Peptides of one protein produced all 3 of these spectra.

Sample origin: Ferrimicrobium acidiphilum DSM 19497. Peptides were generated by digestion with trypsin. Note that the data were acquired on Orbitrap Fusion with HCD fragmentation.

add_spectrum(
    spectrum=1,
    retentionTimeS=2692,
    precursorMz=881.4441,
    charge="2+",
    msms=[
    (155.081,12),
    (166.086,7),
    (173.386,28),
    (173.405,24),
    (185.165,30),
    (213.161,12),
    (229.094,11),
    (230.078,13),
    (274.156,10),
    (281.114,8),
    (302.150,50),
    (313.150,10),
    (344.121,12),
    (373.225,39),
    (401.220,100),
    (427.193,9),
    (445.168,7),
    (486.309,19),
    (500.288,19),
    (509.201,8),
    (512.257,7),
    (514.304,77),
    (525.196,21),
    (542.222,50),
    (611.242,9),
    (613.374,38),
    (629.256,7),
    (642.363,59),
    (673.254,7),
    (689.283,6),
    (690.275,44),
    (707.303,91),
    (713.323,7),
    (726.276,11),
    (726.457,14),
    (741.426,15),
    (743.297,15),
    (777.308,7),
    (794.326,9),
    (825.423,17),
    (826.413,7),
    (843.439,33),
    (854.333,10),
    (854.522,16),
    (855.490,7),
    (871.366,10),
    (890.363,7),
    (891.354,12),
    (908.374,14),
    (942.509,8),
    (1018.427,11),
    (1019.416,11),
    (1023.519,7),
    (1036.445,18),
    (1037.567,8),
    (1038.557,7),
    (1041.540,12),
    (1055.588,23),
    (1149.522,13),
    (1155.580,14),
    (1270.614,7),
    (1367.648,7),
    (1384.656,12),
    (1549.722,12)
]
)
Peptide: VIPGFVIQGGSPTNNDF - 0.99
Identified fragments: int. PGFV 401.220, y6 707.303, b5 514.304, int. PGFVIQ 642.363, int. PGF 302.150, int. PTNND 542.222, y6-NH3 690.275, b6 613.374, a2 185.165, b11 1055.588, a5 486.309, y10 1036.445, b8 854.522, b7 726.457, y9 908.374, int. ND 230.078, y11 1149.522, y15 1549.722, b2 213.161, int. PG 155.081, int. NND 344.121, y9-NH3 891.354, y10-NH3 1019.416, y10-H2O 1018.427, int. NN 229.094, int. PTN 313.150, y7 794.326, int. PTNN 427.193, y4 509.201, b11-H2O 1037.567, y2 281.114, y7-NH3 777.308, int. TNND 445.168, y1 166.086, b11-NH3 1038.557, y9-H2O 890.363, y6-H2O 689.283

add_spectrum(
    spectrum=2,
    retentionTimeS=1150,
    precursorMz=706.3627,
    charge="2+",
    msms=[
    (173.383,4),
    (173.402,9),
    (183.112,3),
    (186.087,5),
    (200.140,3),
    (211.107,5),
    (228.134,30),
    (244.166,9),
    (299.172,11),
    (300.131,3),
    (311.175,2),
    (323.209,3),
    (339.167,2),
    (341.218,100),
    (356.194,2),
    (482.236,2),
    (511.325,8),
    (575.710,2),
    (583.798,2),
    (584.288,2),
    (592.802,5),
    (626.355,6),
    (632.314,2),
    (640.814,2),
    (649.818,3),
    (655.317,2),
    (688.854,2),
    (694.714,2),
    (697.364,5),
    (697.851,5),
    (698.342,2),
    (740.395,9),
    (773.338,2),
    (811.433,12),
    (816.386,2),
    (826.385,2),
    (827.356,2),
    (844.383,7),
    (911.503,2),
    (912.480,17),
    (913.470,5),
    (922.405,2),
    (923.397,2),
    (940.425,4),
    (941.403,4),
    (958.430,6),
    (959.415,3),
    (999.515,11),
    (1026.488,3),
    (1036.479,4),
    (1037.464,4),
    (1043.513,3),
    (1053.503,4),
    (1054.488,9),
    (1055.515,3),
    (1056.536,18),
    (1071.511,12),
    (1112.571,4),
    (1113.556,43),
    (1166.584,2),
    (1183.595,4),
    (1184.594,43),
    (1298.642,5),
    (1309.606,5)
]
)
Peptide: INAGGSTANN[+0.9840]GIPPK - 0.98
Identified fragments: y3 341.218, y13 1184.594, y12 1113.556, b2 228.134, y11 1056.536, y9 912.480, b12 1071.511, y8 811.433, y10 999.515, b3 299.172, y7 740.395, b12-NH3 1054.488, y2 244.166, y5 511.325, b11 958.430, y6 626.355, y13²⁺ 592.802, b2-NH3 211.107, int. NA 186.087, p-NH3²⁺ 697.851, y14 1298.642, p-H2O²⁺ 697.364, b12-H2O 1053.503, b11-H2O 940.425, b11-NH3 941.403, int. NAGG 300.131, a2 200.140, y3-H2O 323.209, a12 1043.513, y14²⁺ 649.818, b4 356.194, y13-H2O²⁺ 583.798, b6-H2O 482.236, y14-H2O²⁺ 640.814, y13-NH3²⁺ 584.288, y13-H2O 1166.584, b4-NH3 339.167

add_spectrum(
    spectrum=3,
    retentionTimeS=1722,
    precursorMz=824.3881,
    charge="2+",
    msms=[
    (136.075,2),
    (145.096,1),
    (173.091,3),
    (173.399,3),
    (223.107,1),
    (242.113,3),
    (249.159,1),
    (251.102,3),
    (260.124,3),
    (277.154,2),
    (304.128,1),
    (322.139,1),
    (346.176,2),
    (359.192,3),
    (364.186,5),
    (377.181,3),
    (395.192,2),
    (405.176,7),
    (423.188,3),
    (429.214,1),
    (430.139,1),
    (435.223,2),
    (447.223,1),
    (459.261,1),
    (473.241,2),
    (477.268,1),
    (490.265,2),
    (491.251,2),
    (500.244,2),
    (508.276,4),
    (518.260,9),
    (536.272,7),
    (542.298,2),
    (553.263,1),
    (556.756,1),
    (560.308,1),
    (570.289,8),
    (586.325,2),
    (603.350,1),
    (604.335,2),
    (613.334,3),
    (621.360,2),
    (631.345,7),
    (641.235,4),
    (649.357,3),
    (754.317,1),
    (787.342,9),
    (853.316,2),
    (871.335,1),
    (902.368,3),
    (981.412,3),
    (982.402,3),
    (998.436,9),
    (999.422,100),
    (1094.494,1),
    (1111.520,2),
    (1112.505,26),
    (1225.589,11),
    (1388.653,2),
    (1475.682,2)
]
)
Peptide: TASYLLPDGC[+57.0215]PNPN[+0.9840]K - 0.95
Identified fragments: y9 999.422, y10 1112.505, y11 1225.589, y7 787.342, b5-H2O 518.260, y5 570.289, b5 536.272, b6-H2O 631.345, b4-H2O 405.176, int. SYL 364.186, int. PDGC[+57.0215]PN 641.235, a5 508.276, b2 173.091, y3 359.192, int. SY 251.102, b3-H2O 242.113, b3 260.124, b6 649.357, y9-NH3 982.402, b4 423.188, y8 902.368, y9-H2O 981.412, y13 1475.682, int. YL 277.154, y12 1388.653, y4 473.241, int. SYL-H2O 346.176, imm(Y) 136.075, int. ASYL 435.223, a4 395.192, a6 621.360, int. SY-CO 223.107, int. ASY-H2O 304.128, int. PDGC[+57.0215] 430.139, a2 145.096, int. ASY 322.139, y10²⁺ 556.756, int. YL-CO 249.159, y5-NH3 553.263, int. SYLL 477.268, y10-H2O 1094.494

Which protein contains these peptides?
Peptidyl-prolyl cis-trans isomerase (cypB, A0A0D8FTG1).

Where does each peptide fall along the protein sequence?
TASYLLPDGCPNPNK (71-85), VIPGFVIQGGSPTNNDF (151-167), INAGGSTANNGIPPK (236-250).

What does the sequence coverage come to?
They account for 47 of the protein's 264 residues (18%).